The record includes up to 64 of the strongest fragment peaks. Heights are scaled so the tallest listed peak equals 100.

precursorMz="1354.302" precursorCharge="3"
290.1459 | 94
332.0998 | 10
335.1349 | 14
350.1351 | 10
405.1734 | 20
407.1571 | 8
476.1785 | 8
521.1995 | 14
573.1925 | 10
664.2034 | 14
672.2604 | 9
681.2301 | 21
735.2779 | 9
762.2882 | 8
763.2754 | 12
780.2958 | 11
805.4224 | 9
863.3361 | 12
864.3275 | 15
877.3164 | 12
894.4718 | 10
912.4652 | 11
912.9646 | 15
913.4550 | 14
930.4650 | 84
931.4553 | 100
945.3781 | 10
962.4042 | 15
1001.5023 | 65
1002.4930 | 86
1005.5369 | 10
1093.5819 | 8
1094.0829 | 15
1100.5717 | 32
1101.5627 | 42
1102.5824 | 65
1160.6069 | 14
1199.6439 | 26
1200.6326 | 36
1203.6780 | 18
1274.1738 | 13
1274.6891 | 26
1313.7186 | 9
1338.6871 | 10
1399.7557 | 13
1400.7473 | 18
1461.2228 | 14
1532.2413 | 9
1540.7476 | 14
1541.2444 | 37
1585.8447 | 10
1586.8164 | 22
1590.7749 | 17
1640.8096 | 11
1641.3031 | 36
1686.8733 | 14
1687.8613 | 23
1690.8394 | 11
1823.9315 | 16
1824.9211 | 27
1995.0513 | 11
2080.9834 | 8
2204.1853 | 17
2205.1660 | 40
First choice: DAYGNC(+57.02)VTVC(+57.02)NMENLDPLGIHTGESIVVAPSQTLN(+0.98)DR (0.90)
PTMs: carbamidomethylation on C6, carbamidomethylation on C10 and deamidation on N35
Molecular formula: C169H270N48O62S3
Monoisotopic mass: 4059.8612 Da
Matched intensity: 62%
From protein: Multifunctional protein CAD (CAD, P27708)
Measured neutral mass: 4059.884 Da
Order not fixed by the main ion series: D1-Y3, N11-M12, N14-L15, P17-L18, G19-I20, G23-E24, P30-L34, D36-R37
Interpreted peaks: 290.1459 (y2), 335.1349 (YGN internal), 350.1351 (b3), 405.1734 (y3), 407.1571 (b4), 521.1995 (b5), 664.2034 (b6-17), 681.2301 (b6), 762.2882 (b7-18), 763.2754 (b7-17), 780.2958 (b7), 863.3361 (b8-18), 864.3275 (b8-17), 912.9646 (y17^2), 913.4550 (y8-18), 931.4553 (y8), 962.4042 (b9-18), 1002.4930 (y9), 1094.0829 (y21-18^2), 1101.5627 (y10), 1160.6069 (y22^2), 1200.6326 (y11), 1274.1738 (y24^2), 1313.7186 (y12), 1338.6871 (y25^2), 1400.7473 (y13), 1461.2228 (y27^2), 1532.2413 (y28-18^2), 1541.2444 (y28^2), 1586.8164 (y15), 1590.7749 (y29^2), 1641.3031 (y30^2), 1687.8613 (y16), 1690.8394 (y31^2), 1824.9211 (y17), 1995.0513 (y19), 2205.1660 (y21)

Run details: The specimen is from Homo sapiens. The study asks which herpes simplex virus 1 proteins bind the host enzyme CAD, which HSV-1 activates to drive pyrimidine synthesis and RelA deamidation. HEK293T cells expressing Flag-tagged CAD were infected with HSV-1, and CAD complexes were pulled down with anti-Flag beads (IgG beads as control) for LC-MS/MS identification of interacting proteins. Digestion was done with trypsin. Spectra were recorded on Q Exactive using HCD fragmentation.